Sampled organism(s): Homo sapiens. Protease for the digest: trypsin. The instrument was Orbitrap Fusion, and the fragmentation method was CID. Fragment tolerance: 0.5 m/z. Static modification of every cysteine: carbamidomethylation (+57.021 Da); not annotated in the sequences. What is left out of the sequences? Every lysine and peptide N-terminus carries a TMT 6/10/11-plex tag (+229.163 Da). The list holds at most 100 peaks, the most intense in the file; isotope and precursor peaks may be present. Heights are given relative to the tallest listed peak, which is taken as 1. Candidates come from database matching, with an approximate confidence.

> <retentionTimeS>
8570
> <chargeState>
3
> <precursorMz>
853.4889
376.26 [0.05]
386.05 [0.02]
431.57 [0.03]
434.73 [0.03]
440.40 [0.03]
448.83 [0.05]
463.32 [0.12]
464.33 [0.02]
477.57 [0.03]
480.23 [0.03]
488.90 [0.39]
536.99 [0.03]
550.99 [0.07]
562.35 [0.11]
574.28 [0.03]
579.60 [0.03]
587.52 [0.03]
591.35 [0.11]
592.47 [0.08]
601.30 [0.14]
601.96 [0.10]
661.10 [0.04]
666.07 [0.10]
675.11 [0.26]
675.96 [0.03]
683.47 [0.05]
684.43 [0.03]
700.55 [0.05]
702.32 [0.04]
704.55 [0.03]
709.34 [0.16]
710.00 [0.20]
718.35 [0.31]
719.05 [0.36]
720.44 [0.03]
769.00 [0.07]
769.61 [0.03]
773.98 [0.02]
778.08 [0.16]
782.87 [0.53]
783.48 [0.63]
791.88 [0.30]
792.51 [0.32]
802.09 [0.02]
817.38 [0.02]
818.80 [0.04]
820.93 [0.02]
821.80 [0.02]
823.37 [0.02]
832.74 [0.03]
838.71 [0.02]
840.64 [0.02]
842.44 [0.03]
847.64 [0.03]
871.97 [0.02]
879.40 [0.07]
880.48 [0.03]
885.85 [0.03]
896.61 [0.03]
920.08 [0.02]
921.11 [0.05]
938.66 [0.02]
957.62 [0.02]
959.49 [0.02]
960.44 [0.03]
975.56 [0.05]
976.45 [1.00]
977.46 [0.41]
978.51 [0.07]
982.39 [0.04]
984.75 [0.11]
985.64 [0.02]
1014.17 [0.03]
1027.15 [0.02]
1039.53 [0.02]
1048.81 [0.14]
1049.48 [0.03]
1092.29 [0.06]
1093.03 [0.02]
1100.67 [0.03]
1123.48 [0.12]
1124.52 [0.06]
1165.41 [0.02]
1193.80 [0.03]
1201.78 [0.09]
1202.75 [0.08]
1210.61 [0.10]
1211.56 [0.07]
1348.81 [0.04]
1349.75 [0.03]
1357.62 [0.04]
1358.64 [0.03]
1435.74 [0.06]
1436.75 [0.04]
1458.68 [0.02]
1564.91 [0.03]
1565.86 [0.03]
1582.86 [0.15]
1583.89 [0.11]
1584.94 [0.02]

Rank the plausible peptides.
KLPVGFTFSFPCQQSK [0.99]

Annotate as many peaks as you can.
376.26 -> y1, 463.32 -> y2, 464.33 -> y2 13C, 488.90 -> y6(2+), 562.35 -> y7(2+), 587.52 -> b1, 591.35 -> y3, 601.30 -> b7(2+), 666.07 -> b8-18(2+), 675.11 -> b8(2+), 683.47 -> b2-17, 684.43 -> b2-17 13C, 700.55 -> b2, 709.34 -> b9-18(2+), 718.35 -> b9(2+), 769.61 -> a3, 782.87 -> b10-18(2+), 791.88 -> b10(2+), 840.64 -> b11(2+), 879.40 -> y5, 880.48 -> y5 13C, 896.61 -> b4, 976.45 -> y6, 977.46 -> y6 13C, 984.75 -> b13(2+), 1048.81 -> b14(2+), 1092.29 -> b15(2+), 1100.67 -> b6, 1123.48 -> y7, 1124.52 -> y7 13C, 1201.78 -> b7, 1202.75 -> b7 13C, 1210.61 -> y8, 1211.56 -> y8 13C, 1348.81 -> b8, 1349.75 -> b8 13C, 1357.62 -> y9, 1358.64 -> y9 13C, 1435.74 -> b9, 1436.75 -> b9 13C, 1458.68 -> y10, 1582.86 -> b10, 1583.89 -> b10 13C